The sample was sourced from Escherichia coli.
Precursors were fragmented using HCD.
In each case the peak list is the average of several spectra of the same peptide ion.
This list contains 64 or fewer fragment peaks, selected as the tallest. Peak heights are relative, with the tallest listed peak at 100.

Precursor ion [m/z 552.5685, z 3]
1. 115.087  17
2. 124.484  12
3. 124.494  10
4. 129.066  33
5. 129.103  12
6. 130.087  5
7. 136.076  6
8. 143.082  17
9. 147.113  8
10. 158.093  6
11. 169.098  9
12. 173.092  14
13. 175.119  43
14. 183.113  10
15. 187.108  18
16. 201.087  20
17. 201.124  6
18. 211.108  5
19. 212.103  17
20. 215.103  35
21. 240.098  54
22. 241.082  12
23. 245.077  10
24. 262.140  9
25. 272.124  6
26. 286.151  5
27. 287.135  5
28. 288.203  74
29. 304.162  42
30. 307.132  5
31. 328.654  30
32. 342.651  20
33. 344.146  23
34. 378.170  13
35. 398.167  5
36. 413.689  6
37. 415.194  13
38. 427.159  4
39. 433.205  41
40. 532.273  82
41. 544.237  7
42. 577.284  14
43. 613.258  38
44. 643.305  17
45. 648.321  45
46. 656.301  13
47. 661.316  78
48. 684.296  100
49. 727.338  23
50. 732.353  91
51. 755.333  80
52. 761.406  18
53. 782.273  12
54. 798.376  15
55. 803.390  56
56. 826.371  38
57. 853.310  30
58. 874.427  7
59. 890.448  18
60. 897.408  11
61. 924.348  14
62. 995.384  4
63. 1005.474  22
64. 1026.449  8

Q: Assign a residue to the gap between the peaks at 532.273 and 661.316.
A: Observed 129.043, residue mass 129.043, matched to glutamate (E).

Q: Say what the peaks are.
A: y(1) +R (175.119); y(2) +E (304.162); y(3) +E (433.205); y(4) +V (532.273); y(5) +E (661.316); y(6) +A (732.353); y(7) +A (803.390); y(8) +A (874.427); b(2) +RE (286.151); b(3) +E (415.194); b(4) +E (544.237); b(6) +S(ph)A (782.273); b(7) +A (853.310); b(7)++ (427.159); b(8) +A (924.348); b(9) +A (995.384); y(1)-NH3 (158.093); y(2)-NH3 (287.135); y(5)-H2O (643.305); b(3)-NH3 (398.167); b(5)-H3PO4 (613.258); b(5)-H3PO4++ (307.132); b(6)-H3PO4 (684.296); b(6)-H3PO4++ (342.651); b(7)-H3PO4 (755.333); b(7)-H3PO4++ (378.170); b(8)-H3PO4 (826.371); b(8)-H3PO4++ (413.689); b(9)-H3PO4 (897.408); b(10)-H3PO4 (1026.449); int. AA-CO (115.087); int. AA (143.082); int. AE-CO (173.092); int. AE (201.087); int. AAE (272.124)

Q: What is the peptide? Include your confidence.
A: REEES(ph)AAAAEVEER
ID confidence: very strong

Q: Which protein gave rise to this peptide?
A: DNA-binding protein H-NS (hns, P0ACF8), residues 41 to 54.

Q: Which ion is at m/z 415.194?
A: m/z 415.194 is b(3): the first 3 residues (REE), charge 1+.

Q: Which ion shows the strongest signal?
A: Ion: b(6)-H3PO4. m/z: 684.296. Corresponds to the first 6 residues (REEESA), charge 1+ after loss of phosphoric acid.

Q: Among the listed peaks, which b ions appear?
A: b2, b3, b4, b6, b7, b8 and b9.